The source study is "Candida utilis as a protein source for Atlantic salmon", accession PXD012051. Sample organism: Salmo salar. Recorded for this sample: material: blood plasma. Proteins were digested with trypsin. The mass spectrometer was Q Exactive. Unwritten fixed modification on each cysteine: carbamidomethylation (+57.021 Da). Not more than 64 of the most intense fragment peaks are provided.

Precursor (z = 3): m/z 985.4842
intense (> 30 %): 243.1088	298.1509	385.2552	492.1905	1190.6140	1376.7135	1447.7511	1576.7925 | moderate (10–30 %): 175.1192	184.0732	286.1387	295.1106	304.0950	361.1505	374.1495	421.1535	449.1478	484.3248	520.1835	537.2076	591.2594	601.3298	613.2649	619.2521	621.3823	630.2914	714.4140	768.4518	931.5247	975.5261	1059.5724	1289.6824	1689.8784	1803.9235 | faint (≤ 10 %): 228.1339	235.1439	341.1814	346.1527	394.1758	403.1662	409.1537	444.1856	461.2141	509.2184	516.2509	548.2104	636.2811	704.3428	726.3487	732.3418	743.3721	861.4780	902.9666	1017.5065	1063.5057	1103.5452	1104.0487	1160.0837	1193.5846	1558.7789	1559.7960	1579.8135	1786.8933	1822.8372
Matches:
1) AGNMYVLGDMVNIEASVMQYFHVPLR - 99%
Theoretical neutral mass: 2953.4289 Da; Intensity explained: 67%; Order not fixed by the main ion series: A1-N3, G8-V11, Q19-Y20, P24-L25
Annotation:
m/z 175.12: y1
m/z 385.26: y3
m/z 484.32: y4
m/z 621.38: y5
m/z 768.45: y6
m/z 1059.57: y8
m/z 1190.61: y9
m/z 1289.68: y10
m/z 1376.71: y11
m/z 1447.75: y12
m/z 1576.79: y13
m/z 1689.88: y14
m/z 1803.92: y15
m/z 1103.55: y19++
m/z 1160.08: y20++
m/z 243.11: b3
m/z 374.15: b4
m/z 537.21: b5
m/z 636.28: b6
m/z 1558.78: y13-H2O
m/z 1786.89: y15-NH3
m/z 520.18: b5-NH3
m/z 619.25: b6-NH3
m/z 732.34: b7-NH3
m/z 346.15: a4
m/z 509.22: a5
m/z 228.13: int(NI)
m/z 286.14: int(LGD)
m/z 295.11: int(MY)
m/z 304.10: int(GDM)
m/z 403.17: int(GDMV)
m/z 409.15: int(NMY)
m/z 1104.05: y19++ M+1